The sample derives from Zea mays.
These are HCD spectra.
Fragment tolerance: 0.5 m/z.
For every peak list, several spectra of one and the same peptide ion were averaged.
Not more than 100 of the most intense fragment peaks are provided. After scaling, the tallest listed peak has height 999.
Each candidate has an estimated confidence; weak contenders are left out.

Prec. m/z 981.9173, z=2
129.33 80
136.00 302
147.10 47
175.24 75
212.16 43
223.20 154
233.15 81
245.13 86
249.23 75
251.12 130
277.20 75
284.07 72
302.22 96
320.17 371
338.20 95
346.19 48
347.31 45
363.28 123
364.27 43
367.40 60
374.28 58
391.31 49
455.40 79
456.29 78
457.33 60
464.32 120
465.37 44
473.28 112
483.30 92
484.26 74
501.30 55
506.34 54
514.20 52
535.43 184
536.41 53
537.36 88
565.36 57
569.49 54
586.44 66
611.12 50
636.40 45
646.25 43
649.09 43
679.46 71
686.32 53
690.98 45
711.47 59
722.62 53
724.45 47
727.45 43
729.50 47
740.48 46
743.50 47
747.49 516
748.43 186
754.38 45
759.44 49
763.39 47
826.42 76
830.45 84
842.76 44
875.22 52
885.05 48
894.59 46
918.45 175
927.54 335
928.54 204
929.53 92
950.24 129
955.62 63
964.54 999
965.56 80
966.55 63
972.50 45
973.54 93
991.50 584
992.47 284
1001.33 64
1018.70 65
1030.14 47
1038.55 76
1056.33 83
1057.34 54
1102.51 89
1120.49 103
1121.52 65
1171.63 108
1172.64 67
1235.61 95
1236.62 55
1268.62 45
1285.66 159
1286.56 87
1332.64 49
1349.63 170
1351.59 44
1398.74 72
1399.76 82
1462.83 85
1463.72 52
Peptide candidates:
* YSSYLNDEPM(ox)PDATSEK (confidence 0.99)
Monoisotopic mass: 1961.8201 Da; Bond coverage: 13 of 16; Residues whose order the peaks leave open: Y1-S2, P11-D12, S15-E16
Annotation: y9 = 991.50, y7 = 747.49, b3-H2O = 320.17, y9+i = 992.47, y7+i = 748.43, y5 = 535.43, y12 = 1349.63, a2 = 223.20, b2 = 251.12, y3 = 363.28, y4 = 464.32, a4 = 473.28, y10 = 1120.49, y11 = 1235.61, b3 = 338.20, b4-H2O = 483.30, y10-H2O = 1102.51, y13 = 1462.83, b2-H2O = 233.15, b7-NH3 = 826.42, a5 = 586.44, y10+i = 1121.52, b6-NH3 = 711.47, y11+i = 1236.62, b4 = 501.30, y5+i = 536.41, y13+i = 1463.72, y12-NH3 = 1332.64, y3-NH3 = 346.19, y7-H2O = 729.50, y1 = 147.10, y8 = 894.59, b8 = 972.50, y4+i = 465.37, y3+i = 364.27